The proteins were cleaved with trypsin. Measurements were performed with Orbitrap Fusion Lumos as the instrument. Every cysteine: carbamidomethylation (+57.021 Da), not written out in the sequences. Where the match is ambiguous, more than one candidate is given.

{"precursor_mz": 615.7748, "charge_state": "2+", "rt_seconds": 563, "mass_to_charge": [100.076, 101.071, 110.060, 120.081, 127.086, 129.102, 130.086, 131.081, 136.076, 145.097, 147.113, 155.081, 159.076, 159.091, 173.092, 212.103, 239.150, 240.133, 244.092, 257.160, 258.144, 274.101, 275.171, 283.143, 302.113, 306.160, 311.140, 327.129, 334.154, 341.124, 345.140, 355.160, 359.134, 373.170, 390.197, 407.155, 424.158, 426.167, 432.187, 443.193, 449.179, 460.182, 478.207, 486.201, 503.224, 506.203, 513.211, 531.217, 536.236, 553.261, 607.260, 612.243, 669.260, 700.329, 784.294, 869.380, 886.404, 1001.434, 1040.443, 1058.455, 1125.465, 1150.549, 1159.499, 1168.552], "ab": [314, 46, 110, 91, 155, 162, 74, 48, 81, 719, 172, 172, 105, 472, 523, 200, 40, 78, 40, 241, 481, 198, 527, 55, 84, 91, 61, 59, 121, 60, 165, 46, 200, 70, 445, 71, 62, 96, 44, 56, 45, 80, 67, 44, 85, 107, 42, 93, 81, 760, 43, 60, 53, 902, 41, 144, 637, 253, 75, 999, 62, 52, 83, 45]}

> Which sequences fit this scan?
ATGDWFYDQK (firm)

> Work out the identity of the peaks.
m/z 101.071: imm(Q)
m/z 120.081: imm(F)
m/z 129.102: y1-H2O
m/z 130.086: y1-NH3
m/z 131.081: internal TG-CO
m/z 136.076: imm(Y)
m/z 145.097: a2
m/z 147.113: y1
m/z 155.081: b2-H2O
m/z 159.076: internal TG
m/z 159.091: imm(W)
m/z 173.092: b2
m/z 212.103: b3-H2O
m/z 244.092: internal DQ
m/z 257.160: y2-H2O
m/z 258.144: y2-NH3
m/z 274.101: internal TGD
m/z 275.171: y2
m/z 283.143: internal FY-CO
m/z 302.113: internal DW
m/z 306.160: internal WF-CO
m/z 311.140: internal FY
m/z 327.129: b4-H2O
m/z 334.154: internal WF
m/z 345.140: b4
m/z 359.134: internal GDW
m/z 373.170: y3-NH3
m/z 390.197: y3
m/z 407.155: internal YDQ
m/z 426.167: internal FYD
m/z 449.179: internal DWF
m/z 460.182: internal TGDW
m/z 503.224: a5
m/z 506.203: internal GDWF
m/z 513.211: b5-H2O
m/z 531.217: b5
m/z 536.236: y4-NH3
m/z 553.261: y4
m/z 607.260: p-NH3 2+
m/z 612.243: internal DWFY
m/z 700.329: y5
m/z 869.380: y6-NH3
m/z 886.404: y6
m/z 1001.434: y7
m/z 1040.443: y8-H2O
m/z 1058.455: y8
m/z 1159.499: y9

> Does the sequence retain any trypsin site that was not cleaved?
The peptide contains none.

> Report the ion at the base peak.
That's y8 at m/z 1058.455, in other words the last 8 residues (GDWFYDQK), charge 1+.

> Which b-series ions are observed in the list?
b2, b4 and b5.

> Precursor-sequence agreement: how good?
With a calculated m/z of 615.7749, the error comes to -0.2 ppm.